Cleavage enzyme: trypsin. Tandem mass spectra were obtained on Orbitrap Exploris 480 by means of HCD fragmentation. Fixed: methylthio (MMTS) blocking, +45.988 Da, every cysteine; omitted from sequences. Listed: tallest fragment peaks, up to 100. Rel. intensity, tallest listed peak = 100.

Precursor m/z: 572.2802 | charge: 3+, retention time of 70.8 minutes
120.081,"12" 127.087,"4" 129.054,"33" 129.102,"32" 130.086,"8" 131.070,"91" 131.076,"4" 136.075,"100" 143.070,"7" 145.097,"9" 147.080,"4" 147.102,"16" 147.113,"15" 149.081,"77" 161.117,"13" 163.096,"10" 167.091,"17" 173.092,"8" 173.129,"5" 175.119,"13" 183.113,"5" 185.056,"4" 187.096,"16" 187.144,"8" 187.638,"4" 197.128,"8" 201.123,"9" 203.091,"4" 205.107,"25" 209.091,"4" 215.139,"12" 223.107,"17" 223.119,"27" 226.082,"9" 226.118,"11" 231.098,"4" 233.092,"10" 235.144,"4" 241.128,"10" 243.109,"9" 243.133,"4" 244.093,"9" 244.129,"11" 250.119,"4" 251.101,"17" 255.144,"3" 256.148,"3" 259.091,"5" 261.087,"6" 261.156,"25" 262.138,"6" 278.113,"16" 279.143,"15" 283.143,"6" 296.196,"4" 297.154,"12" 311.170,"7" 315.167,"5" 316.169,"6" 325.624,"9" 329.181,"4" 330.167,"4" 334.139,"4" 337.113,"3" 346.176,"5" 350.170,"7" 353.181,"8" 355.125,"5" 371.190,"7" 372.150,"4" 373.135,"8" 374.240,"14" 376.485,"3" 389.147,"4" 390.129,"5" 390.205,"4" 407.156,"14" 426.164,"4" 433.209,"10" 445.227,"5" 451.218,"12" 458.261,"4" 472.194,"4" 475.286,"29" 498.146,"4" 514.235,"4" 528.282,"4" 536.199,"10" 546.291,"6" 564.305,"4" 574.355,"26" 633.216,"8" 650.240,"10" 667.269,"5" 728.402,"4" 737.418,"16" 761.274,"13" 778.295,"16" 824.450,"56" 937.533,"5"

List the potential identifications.
YNEENQISYVTLNK
Match confidence: 99%
Other possibilities: none found

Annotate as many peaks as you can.
y1 147.113, y2 261.156, y3 374.240, y4 475.286, y5 574.355, y6 737.418, y7 824.450, y8 937.533, b2 278.113, b3 407.156, b4 536.199, b5 650.240, b6 778.295, y1-H2O 129.102, y1-NH3 130.086, y2-NH3 244.129, y4-NH3 458.261, b2-NH3 261.087, b3-H2O 389.147, b3-NH3 390.129, b5-NH3 633.216, b6-NH3 761.274, a2 250.119, int. QIS-H2O 311.170, int. QIS 329.181, int. SYV 350.170, int. NEE-H2O 355.125, int. ENQ 372.150, int. NEE 373.135, int. SYVT 451.218, imm(Y) 136.075